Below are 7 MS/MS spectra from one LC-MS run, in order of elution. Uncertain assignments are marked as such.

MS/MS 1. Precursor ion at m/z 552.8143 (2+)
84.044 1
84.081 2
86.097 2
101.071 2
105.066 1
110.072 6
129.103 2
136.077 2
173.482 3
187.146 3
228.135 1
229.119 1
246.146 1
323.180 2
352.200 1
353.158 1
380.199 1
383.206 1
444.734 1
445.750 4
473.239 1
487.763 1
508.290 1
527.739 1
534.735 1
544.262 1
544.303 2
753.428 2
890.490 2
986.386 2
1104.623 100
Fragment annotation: 246.146 (y2 +NL), 383.206 (y3 +H), 753.428 (y6 +KEI), 890.490 (y7 +H), 445.750 (y7++), 352.200 (b3 +TLH), 228.135 (y2-H2O), 229.119 (y2-NH3), 187.146 (a2), 544.303 (p-NH3++), 1104.623 (p), 84.044 (Imm-E-H2O), 84.081 (Imm-K-NH3), 86.097 (Imm-L/I), 110.072 (Imm-H)
Leading candidate: TLHKEIHNL 99%
Modified residues: none
Elemental formula: C49H81N15O14

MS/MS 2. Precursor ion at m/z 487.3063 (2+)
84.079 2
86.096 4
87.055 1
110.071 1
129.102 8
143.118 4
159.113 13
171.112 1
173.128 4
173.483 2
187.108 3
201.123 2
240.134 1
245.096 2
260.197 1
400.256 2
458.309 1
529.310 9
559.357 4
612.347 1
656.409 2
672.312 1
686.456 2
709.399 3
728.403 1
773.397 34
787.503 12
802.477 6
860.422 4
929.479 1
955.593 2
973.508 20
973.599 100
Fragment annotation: 260.197 (y2 +KL), 686.456 (y6), 787.503 (y7 +T), 187.108 (b2 +SV), 159.113 (a2), 973.599 (p), 86.096 (Imm-L/I)
Leading candidate: SVTGKIQKL 70%; alternatively something else 30%

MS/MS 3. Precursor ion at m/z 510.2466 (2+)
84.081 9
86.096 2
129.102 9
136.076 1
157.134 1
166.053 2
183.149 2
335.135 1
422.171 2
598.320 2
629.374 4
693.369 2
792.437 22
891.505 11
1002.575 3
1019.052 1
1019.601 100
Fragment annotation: 166.053 (y1 +M(ox)), 422.171 (y3 +QQ), 598.320 (b6), 157.134 (a2), 86.096 (Imm-L/I)
Leading candidate: ALNEAVQQM(ox) 65%; alternatively AEGAVAVSGMQ 5%; alternatively something else 30%

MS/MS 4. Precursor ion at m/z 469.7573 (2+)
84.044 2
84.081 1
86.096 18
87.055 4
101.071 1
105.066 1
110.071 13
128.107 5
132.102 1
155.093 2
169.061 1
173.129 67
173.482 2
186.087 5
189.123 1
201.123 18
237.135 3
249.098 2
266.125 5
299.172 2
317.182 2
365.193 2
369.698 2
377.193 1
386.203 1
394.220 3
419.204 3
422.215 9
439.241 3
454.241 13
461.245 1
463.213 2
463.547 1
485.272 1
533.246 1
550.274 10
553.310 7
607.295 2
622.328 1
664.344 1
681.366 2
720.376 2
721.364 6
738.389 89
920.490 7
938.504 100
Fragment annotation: 132.102 (y1 +L), 189.123 (y2 +G), 317.182 (y3 +Q), 454.241 (y4 +H), 553.310 (y5 +V), 681.366 (y6 +Q), 738.389 (y7 +G), 369.698 (y7++), 201.123 (b2 +SI), 386.203 (b4 +GQ), 485.272 (b5 +V), 622.328 (b6 +H), 299.172 (y3-H2O), 664.344 (y6-NH3), 721.364 (y7-NH3), 173.129 (a2), 461.245 (p-NH3++), 938.504 (p), 186.087 (internal-GQ), 237.135 (internal-VH), 266.125 (internal-HQ), 365.193 (internal-QVH), 422.215 (internal-GQVH), 84.044 (Imm-Q-NH3), 86.096 (Imm-L/I), 101.071 (Imm-Q), 110.071 (Imm-H)
Leading candidate: SIGQVHQGL 99%
Modified residues: none
Elemental formula: C40H67N13O13

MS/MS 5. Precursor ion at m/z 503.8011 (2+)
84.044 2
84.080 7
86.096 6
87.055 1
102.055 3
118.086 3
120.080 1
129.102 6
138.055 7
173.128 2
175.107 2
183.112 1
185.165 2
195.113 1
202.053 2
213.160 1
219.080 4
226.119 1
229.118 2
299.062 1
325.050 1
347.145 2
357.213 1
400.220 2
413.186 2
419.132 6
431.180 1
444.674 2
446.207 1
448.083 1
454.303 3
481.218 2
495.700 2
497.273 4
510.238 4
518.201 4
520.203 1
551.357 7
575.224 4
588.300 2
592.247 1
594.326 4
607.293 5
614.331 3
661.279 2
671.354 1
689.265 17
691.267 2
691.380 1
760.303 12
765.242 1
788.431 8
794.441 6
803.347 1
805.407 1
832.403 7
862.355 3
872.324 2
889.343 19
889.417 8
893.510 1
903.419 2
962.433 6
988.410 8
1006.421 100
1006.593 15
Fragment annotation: 454.303 (y4), 551.357 (y5 +P), 794.441 (y7 +NE), 893.510 (y8 +V), 213.160 (b2 +IV), 185.165 (a2), 1006.593 (p), 84.044 (Imm-E-H2O), 84.080 (Imm-K-NH3), 86.096 (Imm-L/I), 87.055 (Imm-N), 102.055 (Imm-E)
Leading candidate: IVNEPPPKL 75%; alternatively something else 25%
Likely interfering peptide: AM(ox)PPPPPQGV (2+), giving 118.086 (y1), 175.107 (y2), 219.080 (b2), 400.220 (y4), 413.186 (b4), 497.273 (y5), 510.238 (b5), 594.326 (y6), 607.293 (b6), 691.380 (y7), 788.431 (y8), 832.403 (b8)

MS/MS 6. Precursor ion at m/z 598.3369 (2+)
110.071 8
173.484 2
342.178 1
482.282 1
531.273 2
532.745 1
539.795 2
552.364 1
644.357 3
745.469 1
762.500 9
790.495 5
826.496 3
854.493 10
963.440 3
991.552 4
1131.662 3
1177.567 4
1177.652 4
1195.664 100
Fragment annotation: 342.178 (y3 +HSV), 531.273 (b4), 644.357 (b5 +L), 854.493 (b7 +PL), 991.552 (b8 +H), 539.795 (b9++ +S), 790.495 (b7-CH4SO), 826.496 (a7), 1195.664 (p), 110.071 (Imm-H)
Leading candidate: RLM(ox)NLPLHSV 99%
Modified residues: oxidation on M3
Elemental formula: C52H90N16O14S

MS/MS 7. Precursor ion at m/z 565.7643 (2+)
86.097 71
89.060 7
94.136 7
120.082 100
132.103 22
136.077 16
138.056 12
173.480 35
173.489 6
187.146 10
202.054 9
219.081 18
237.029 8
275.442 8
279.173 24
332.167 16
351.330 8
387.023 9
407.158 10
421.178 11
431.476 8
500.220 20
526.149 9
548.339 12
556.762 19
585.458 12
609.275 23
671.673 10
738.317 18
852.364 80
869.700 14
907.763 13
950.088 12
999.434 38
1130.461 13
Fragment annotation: 132.103 (y1 +L), 279.173 (y2 +F), 219.081 (b2 +AM(ox)), 332.167 (b3 +I), 609.275 (b5 +NY), 738.317 (b6 +E), 852.364 (b7 +N), 999.434 (b8 +F), 556.762 (p-H2O++), 407.158 (internal-NYE), 86.097 (Imm-L/I), 120.082 (Imm-F), 136.077 (Imm-Y)
Leading candidate: AM(ox)INYENFL 99%
Modified residues: oxidation on M2
Elemental formula: C51H75N11O16S

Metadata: Derived from Homo sapiens. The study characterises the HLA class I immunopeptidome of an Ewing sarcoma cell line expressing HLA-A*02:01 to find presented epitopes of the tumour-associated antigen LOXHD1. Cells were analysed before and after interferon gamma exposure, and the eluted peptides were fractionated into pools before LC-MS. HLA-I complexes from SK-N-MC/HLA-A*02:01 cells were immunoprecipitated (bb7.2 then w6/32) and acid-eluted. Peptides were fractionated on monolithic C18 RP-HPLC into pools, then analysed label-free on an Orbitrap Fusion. Sample conditions: run type: fraction series; strain: SK-N-MC expressing HLA-A*02:01; material: cells; health: Ewing sarcoma; treatment: untreated; extract: HLA class I peptides (bb7.2 immunoprecipitation); fraction: 4. No digest: the peptides were measured without adding a protease. Measurements were performed with Orbitrap Fusion as the instrument.